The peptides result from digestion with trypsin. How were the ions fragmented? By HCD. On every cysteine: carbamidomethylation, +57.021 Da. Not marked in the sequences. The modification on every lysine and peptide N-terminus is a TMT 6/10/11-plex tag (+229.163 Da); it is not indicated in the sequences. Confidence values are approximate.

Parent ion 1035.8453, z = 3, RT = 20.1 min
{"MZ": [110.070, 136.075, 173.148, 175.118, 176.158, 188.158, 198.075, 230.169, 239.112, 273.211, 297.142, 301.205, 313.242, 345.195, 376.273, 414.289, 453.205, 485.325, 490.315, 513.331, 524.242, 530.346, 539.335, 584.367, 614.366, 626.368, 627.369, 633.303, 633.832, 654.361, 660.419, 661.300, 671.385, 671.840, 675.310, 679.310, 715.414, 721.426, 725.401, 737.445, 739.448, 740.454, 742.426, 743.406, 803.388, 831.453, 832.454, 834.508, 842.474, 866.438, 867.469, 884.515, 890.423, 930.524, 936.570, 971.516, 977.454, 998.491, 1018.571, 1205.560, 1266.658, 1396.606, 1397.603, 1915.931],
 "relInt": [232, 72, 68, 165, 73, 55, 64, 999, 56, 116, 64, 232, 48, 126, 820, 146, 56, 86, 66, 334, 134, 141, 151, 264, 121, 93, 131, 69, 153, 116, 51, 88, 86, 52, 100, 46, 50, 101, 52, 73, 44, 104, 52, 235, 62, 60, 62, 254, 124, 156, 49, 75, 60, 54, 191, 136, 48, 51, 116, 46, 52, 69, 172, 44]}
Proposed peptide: SIMAAAGVPVVEGYHGNDQSDECLK
Confidence in the match: tentative, 60%
Labelled peaks: 110.070 imm. H, 136.075 imm. Y, 230.169 intact tag, 376.273 y1, 831.453 b7, 832.454 b7 isotope, 930.524 b8, 1205.560 y8-H2O